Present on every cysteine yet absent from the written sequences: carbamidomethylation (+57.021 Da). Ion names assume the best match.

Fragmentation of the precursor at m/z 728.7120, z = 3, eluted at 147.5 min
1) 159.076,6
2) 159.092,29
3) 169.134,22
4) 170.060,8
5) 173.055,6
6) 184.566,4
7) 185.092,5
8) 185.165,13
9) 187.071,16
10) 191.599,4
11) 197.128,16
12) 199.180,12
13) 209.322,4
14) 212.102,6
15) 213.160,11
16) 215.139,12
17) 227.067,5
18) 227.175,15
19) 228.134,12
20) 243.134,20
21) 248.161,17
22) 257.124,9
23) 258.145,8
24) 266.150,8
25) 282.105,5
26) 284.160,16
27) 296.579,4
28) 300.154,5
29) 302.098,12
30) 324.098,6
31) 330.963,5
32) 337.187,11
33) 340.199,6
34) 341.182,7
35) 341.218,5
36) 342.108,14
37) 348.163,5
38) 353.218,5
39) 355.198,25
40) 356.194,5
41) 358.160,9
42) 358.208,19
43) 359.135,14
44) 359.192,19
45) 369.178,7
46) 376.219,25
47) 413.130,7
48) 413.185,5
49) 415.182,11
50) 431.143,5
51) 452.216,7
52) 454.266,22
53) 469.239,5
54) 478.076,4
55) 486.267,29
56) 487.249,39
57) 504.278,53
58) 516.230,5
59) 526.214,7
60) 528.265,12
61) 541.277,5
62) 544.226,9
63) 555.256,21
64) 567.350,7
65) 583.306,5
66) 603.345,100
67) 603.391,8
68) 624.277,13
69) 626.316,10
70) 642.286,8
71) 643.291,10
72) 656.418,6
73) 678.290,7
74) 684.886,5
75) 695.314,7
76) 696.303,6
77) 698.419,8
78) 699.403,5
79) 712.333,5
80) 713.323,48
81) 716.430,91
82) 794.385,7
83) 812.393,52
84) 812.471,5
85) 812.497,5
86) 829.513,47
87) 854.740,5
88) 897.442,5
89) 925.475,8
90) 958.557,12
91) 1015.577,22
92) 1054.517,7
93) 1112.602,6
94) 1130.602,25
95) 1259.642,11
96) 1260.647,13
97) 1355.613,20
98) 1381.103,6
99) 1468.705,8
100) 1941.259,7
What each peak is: int(SA) at 159.076 | imm(W) at 159.092 | int(PV-CO) at 169.134 | int(GD) at 173.055 | int(VL-CO) at 185.165 | int(GE) at 187.071 | int(PV) at 197.128 | int(LL-CO) at 199.180 | int(VL) at 213.160 | int(LE-CO) at 215.139 | int(LL) at 227.175 | int(VQ) at 228.134 | int(LE) at 243.134 | y2+ at 248.161 | int(QQ) at 257.124 | int(VSA) at 258.145 | int(PVS-H2O) at 266.150 | int(PVS) at 284.160 | int(GEL) at 300.154 | int(EDG) at 302.098 | int(LVQ) at 341.218 | int(PVSA) at 355.198 | int(VQQ) at 356.194 | int(LED) at 358.160 | y3-H2O+ at 358.208 | b3+ at 359.135 | y3-NH3+ at 359.192 | int(GDPV) at 369.178 | y3+ at 376.219 | int(LEDG) at 415.182 | int(EDGE) at 431.143 | int(PVSAV) at 454.266 | y4-H2O+ at 486.267 | y4-NH3+ at 487.249 | y4+ at 504.278 | b5+ at 555.256 | int(PVSAVL) at 567.350 | y5+ at 603.345 | b6-H2O+ at 624.277 | b6+ at 642.286 | b7-H2O+ at 695.314 | y6-H2O+ at 698.419 | y6-NH3+ at 699.403 | b7+ at 713.323 | y6+ at 716.430 | b8-H2O+ at 794.385 | b8+ at 812.393 | y7+ at 829.513 | b9+ at 925.475 | y8+ at 958.557 | y9+ at 1015.577 | b10+ at 1054.517 | y10-H2O+ at 1112.602 | y10+ at 1130.602 | y11+ at 1259.642 | y11+ M+1 at 1260.647 | b13+ at 1355.613 | b14+ at 1468.705
Likeliest peptide: WGDPVSAVLEDGELLVQQTK
Confidence: very high, 99%
Elemental formula: C97H154N24O33; Error: +1.4 ppm; Matched intensity: 80%; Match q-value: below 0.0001; Precursor neutral mass: 2183.114 Da; Residues whose order the peaks leave open: W1-D3, P4-V5, T19-K20

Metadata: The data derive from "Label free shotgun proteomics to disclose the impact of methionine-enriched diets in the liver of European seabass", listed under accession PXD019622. The sample originates from Dicentrarchus labrax. Sample details: material: liver; time: 85 days of feeding. Protease for the digest: trypsin. These spectra were measured on Q Exactive.